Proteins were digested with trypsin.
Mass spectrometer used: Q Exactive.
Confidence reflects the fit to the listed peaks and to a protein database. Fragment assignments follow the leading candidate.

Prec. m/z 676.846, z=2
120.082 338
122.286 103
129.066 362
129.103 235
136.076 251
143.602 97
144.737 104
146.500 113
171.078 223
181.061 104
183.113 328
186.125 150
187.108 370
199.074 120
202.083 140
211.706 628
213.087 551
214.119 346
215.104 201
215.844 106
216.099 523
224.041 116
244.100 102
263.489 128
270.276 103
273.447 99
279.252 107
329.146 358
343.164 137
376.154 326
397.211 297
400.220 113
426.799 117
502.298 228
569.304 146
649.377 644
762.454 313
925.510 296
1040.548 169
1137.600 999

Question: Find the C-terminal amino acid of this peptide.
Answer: Arginine, R.

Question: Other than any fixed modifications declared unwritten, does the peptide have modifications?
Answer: None.

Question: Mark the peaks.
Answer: 502.298 [y4+], 649.377 [y5+], 762.454 [y6+], 925.510 [y7+], 1040.548 [y8+], 1137.600 [y9+], 569.304 [y9++], 216.099 [b2+], 199.074 [b2-NH3+], 376.154 [int. PDY], 120.082 [immonium F], 136.076 [immonium Y]

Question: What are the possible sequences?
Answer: TNPDYLFVIDR
Posterior probability: 0.99

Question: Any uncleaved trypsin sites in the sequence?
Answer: No missed sites.

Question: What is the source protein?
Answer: Petrobactin-binding protein YclQ (yclQ, P94421), residues 246 to 256.

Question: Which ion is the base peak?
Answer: The m/z 1137.600 peak is y9+, meaning the last 9 residues (PDYLFVIDR), charge 1+.

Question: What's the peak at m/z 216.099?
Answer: The identity of the m/z 216.099 peak is b2+: the first 2 residues (TN), charge 1+.